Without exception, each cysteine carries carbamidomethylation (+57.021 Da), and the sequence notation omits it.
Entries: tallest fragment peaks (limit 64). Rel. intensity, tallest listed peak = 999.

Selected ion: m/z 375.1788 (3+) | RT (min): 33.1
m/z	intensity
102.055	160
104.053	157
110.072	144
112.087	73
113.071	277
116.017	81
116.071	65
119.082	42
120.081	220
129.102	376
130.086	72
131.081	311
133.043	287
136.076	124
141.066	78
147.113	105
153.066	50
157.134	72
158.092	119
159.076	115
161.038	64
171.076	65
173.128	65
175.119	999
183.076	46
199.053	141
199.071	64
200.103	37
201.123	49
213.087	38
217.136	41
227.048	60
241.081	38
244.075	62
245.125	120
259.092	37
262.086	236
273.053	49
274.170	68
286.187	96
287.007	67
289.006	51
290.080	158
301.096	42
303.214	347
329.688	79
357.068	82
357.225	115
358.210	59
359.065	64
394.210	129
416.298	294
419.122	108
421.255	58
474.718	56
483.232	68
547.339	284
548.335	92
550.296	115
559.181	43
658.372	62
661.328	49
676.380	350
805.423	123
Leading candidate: GTCEEMIKR
How sure: 0.50
Other candidates: GTCEEMLKR (confidence 0.50)
Neutral mass: 1122.515 Da
Fragment annotation, assuming the first: immonium E at 102.055, immonium M at 104.053, immonium R-NH3 at 112.087, a2+ at 131.081, immonium C(cam) at 133.043, b2-H2O+ at 141.066, y1-NH3+ at 158.092, b2+ at 159.076, y1+ at 175.119, internal EE-H2O at 241.081, internal TC-H2O at 244.075, internal EE at 259.092, internal TC at 262.086, y4++ at 274.170, y2-NH3+ at 286.187, internal CE at 290.080, b3-H2O+ at 301.096, y2+ at 303.214, y5-H2O++ at 329.688, y6-H2O++ at 394.210, y3+ at 416.298, internal CEE at 419.122, y7-NH3++ at 474.718, y7++ at 483.232, y4+ at 547.339, b5-H2O+ at 559.181, y5-H2O+ at 658.372, y5+ at 676.380, y6+ at 805.423

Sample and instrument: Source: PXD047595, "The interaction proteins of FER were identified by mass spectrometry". Sampled organism(s): Arabidopsis thaliana. Conditions of this sample: genotype: FER-GFP transgenic; treatment: FER-GFP pull-down. Proteolysis was carried out with trypsin. Instrument: Q Exactive Plus (fragmentation by HCD).